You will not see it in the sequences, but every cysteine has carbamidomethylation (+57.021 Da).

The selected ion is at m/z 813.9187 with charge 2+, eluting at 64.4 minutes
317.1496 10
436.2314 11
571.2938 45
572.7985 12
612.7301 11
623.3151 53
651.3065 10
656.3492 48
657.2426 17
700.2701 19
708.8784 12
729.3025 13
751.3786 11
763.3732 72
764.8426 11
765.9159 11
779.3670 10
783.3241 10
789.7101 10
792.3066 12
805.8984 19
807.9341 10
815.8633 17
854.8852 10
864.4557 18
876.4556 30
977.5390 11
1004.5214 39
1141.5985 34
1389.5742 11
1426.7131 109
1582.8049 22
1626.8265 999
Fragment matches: y6+ (763.3732); y7+ (876.4556); y8+ (1004.5214); y9+ (1141.5985); y9++ (571.2938); y11++ (656.3492); y12+ (1426.7131); b6+ (623.3151); b7+ (751.3786); b8+ (864.4557); b9+ (977.5390); precursor+ (1626.8265); int(GIHQ) (436.2314)
Possible peptides:
1. TVDGIHQILTQMDR	confident
Precursor mass error: +2.0 ppm
Share of listed intensity explained: 85%
Backbone bonds with an ion: 7 of 13
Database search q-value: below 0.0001
Protein match: Acyl carrier protein phosphodiesterase (SAMN05444388_11429, A0A1M5UK53)
Protein positions: 137-150
Order taken from the database: T1-V2, G4-I5, T10-R14

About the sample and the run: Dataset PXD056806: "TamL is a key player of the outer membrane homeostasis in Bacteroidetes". The biological material was derived from Flavobacterium johnsoniae. Conditions of this sample: medium: CYE medium. Digestion enzyme: trypsin. The data come from timsTOF Pro.